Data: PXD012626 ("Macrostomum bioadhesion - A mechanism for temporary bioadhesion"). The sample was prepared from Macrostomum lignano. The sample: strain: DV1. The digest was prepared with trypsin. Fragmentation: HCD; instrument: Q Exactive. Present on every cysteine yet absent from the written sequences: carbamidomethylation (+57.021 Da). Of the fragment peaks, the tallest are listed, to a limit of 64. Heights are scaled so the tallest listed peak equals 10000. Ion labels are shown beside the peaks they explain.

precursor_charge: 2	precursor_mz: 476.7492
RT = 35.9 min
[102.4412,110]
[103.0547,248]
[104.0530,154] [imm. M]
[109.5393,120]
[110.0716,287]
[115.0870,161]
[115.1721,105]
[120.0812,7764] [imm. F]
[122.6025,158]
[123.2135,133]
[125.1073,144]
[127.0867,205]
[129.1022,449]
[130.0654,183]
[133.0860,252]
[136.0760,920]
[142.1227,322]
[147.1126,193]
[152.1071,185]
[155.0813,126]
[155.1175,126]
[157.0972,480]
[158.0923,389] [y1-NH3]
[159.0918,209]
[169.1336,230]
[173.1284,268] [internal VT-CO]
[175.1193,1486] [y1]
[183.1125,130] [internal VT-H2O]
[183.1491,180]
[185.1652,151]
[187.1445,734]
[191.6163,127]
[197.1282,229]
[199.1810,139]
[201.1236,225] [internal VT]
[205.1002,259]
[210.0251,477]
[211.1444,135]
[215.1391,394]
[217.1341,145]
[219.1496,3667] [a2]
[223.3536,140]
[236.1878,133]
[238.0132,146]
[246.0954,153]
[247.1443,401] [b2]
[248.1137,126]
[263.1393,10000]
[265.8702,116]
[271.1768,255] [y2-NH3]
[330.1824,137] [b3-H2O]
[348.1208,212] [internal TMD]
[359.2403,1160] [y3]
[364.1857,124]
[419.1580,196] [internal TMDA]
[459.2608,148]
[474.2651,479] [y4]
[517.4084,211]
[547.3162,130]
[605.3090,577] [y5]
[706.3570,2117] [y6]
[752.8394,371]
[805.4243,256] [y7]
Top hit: FVTMDALR
Certainty: high
Molecular formula: C42H69N11O12S; Precursor error: -1.0 ppm; Backbone bonds with an ion: 6 of 7